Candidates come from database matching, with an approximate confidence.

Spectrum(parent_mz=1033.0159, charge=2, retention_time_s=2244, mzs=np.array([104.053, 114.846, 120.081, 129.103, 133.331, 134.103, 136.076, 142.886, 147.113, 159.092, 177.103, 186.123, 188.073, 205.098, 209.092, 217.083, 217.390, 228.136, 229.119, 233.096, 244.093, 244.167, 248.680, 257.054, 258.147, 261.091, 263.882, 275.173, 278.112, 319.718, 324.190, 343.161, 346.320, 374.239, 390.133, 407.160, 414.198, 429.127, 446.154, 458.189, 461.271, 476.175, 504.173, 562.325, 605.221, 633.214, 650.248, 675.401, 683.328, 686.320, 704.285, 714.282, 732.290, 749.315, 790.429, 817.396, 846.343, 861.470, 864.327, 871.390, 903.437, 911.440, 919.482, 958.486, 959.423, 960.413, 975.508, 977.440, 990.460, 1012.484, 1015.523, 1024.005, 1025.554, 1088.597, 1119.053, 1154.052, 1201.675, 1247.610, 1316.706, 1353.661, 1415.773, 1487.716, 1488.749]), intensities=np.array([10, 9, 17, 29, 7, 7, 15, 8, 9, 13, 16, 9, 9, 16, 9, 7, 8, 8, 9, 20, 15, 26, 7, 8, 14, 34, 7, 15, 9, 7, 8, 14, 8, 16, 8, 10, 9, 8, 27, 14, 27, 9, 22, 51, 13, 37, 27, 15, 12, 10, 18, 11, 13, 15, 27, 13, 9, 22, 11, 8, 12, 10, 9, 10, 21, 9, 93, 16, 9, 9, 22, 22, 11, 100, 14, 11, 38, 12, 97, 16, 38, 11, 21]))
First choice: GFSDNEVDIINADITSVQK
Confidence: secure, 99%
Formula: C88H141N23O34 | Cleavages seen: 15 of 18 | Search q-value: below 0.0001 | Species: Cellulophaga lytica | Residues whose order the peaks leave open: G1-F2, S3-D4, N5-E6
Fragment ions:
  147.113 y1
  275.173 y2
  374.239 y3
  461.271 y4
  562.325 y5
  675.401 y6
  790.429 y7
  861.470 y8
  975.508 y9
  1088.597 y10
  1201.675 y11
  1316.706 y12
  1415.773 y13
  205.098 b2
  407.160 b4
  650.248 b6
  749.315 b7
  864.327 b8
  977.440 b9
  129.103 y1-H2O
  258.147 y2-NH3
  958.486 y9-NH3
  504.173 b5-NH3
  633.214 b6-NH3
  732.290 b7-NH3
  846.343 b8-H2O
  959.423 b9-H2O
  960.413 b9-NH3
  177.103 a2
  1024.005 parent-H2O++
  228.136 int IN
  229.119 int EV
  244.093 int NE
  343.161 int NEV
  414.198 int INAD
  446.154 int SDNE
  458.189 int DNEV
  120.081 F immonium

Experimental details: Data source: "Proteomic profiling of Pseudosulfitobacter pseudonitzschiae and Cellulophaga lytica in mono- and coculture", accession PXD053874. The study covers Cellulophaga lytica and Pseudosulfitobacter pseudonitzschiae. The study examines how coculture on agar affects the proteomes of the marine bacteria Pseudosulfitobacter pseudonitzschiae SW and Cellulophaga lytica PlyA2, which interact through microbial hitchhiking. Monocultures of each strain and cocultures were grown on rich marine agar, with four biological replicate plates per condition, and analysed by label-free shotgun proteomics. The enzyme used for digestion was trypsin. Acquired on Orbitrap Exploris 480 with HCD.